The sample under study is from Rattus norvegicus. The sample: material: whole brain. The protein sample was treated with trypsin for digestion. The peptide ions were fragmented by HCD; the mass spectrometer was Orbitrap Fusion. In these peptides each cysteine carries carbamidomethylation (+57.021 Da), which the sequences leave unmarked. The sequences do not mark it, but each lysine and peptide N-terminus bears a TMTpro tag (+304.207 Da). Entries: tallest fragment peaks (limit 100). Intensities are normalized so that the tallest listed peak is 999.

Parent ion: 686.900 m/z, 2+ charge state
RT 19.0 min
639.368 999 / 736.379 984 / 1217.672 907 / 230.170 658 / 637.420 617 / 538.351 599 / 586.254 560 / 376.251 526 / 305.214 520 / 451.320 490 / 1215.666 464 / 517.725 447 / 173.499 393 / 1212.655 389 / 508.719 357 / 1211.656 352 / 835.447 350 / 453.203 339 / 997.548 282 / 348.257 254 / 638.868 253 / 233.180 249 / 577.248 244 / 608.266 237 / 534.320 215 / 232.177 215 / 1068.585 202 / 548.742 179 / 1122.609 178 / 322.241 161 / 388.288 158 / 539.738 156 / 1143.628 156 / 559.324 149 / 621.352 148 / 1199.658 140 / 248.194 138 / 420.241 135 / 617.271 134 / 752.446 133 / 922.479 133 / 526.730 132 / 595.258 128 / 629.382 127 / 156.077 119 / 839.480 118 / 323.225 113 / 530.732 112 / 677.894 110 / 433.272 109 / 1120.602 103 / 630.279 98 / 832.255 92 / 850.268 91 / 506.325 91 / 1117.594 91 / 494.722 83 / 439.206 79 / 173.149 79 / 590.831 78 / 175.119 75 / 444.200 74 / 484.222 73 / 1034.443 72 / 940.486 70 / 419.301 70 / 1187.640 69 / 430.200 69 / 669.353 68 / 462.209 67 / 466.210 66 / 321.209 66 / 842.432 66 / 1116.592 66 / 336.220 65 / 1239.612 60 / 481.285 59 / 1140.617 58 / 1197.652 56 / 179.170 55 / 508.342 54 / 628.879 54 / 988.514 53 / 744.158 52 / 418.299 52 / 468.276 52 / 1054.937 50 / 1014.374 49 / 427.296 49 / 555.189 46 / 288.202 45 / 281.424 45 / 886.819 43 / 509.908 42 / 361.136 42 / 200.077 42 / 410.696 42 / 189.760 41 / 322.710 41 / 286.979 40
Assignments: 736.379 is b5, 637.420 is y3, 538.351 is y2, 376.251 is b1, 305.214 is intact tag, 451.320 is y1, 835.447 is b6, 997.548 is y7, 348.257 is a1, 534.320 is b3, 621.352 is b4, 420.241 is y5²⁺, 752.446 is y4, 922.479 is b7, 839.480 is y5, 677.894 is precursor-H2O²⁺, 433.272 is b2, 506.325 is a3, 361.136 is int(GTSD)
Proposed peptides:
1. AGTSDVSK	99%
Modified residues: only the fixed ones | Elemental formula: C46[13C]14H103N11[15N]4O20 | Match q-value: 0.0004 | Protein's organism: Rattus norvegicus | Residues the ladder does not order: none